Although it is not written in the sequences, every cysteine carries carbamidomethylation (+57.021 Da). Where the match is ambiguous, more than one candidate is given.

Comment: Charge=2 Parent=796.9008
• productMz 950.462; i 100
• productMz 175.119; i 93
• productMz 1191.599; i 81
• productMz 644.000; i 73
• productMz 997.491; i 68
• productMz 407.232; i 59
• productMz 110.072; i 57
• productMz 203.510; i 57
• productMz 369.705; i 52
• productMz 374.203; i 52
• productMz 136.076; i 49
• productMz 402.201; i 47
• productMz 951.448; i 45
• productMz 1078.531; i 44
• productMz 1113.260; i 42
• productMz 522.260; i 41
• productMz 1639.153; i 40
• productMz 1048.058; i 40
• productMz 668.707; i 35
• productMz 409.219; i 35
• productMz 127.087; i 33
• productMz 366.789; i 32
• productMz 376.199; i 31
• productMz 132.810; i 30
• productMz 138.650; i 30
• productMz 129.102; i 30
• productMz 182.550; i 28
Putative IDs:
1. GSSGLLQNSNLDLM[+15.9949]K: probable
Modified residues: oxidation on M14; Precursor mass error: -0.3 ppm; Intensity explained: 34%; Cleavages seen: 5 of 14; Measured neutral mass: 1591.787 Da
Marked peaks:
129.102,y(1)-H2O
374.203,a(5)
402.201,b(5)
407.232,y(3)
522.260,y(4)
950.462,y(8)
1078.531,y(9)
1191.599,y(10)

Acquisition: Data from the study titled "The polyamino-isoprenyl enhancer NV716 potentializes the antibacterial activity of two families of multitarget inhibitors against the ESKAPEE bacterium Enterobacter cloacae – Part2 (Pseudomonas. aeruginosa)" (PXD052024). This one is from Pseudomonas aeruginosa BWHPSA046. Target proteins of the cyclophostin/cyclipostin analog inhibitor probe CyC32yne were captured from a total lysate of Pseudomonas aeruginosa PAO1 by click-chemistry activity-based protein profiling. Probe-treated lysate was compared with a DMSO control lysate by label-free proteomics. Recorded for this sample: strain: PAO1; material: total cell lysate; extract: streptavidin enrichment of desthiobiotin-clicked proteins. Protease used: trypsin. MS instrument: Q Exactive Plus. Fragment m/z values are singly charged equivalents where a charge could be assigned, and as recorded otherwise.